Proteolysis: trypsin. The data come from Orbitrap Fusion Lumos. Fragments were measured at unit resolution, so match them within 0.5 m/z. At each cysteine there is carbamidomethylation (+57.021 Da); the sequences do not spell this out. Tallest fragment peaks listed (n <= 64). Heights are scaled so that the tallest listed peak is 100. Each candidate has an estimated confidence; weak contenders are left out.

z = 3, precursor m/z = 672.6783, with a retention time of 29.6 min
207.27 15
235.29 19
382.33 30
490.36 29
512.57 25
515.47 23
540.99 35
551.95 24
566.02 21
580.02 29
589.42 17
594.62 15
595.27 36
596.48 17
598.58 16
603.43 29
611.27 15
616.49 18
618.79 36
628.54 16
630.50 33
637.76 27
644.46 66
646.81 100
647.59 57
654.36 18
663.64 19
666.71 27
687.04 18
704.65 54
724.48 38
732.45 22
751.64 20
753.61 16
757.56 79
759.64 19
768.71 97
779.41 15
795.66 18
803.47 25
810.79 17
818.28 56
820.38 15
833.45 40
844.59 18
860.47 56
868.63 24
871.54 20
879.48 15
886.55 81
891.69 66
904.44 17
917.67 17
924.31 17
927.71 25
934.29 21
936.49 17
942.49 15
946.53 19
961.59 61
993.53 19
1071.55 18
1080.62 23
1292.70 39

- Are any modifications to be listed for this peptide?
  The answer is no.

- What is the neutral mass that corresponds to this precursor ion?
  It comes to 2015.013 Da, via (m/z − 1.00728) × 3.

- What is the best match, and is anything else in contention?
  YAFVKDPDGHEIEIVQR (prob. 0.99)

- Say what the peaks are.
  207.27: a2
235.29: b2
382.33: b3
512.57: y8 2+
515.47: y4
540.99: y9 2+
566.02: b10 2+
598.58: y10 2+
618.79: y16 3+
630.50: b11 2+
644.46: y5
646.81: y11 2+
666.71: precursor-H2O 3+
687.04: b12 2+
704.65: y12 2+
724.48: b6
751.64: b13 2+
757.56: y6
759.64: y13-H2O 2+
768.71: y13 2+
803.47: b7-H2O
818.28: y14 2+
868.63: y7-H2O
886.55: y7
891.69: y15 2+
936.49: b8
993.53: b9
1080.62: y9
1292.70: y11

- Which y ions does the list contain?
  y4, y5, y6, y7, y8, y9, y10, y11, y12, y13, y14, y15 and y16.

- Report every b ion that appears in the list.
  b2, b3, b6, b8, b9, b10, b11, b12 and b13.

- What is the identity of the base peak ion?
  The peak at m/z 646.81 comes from y11 2+, that is, the last 11 residues (PDGHEIEIVQR), charge 2+.

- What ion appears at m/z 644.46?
  Peak at m/z 644.46, assigned y5: the last 5 residues (EIVQR), charge 1+.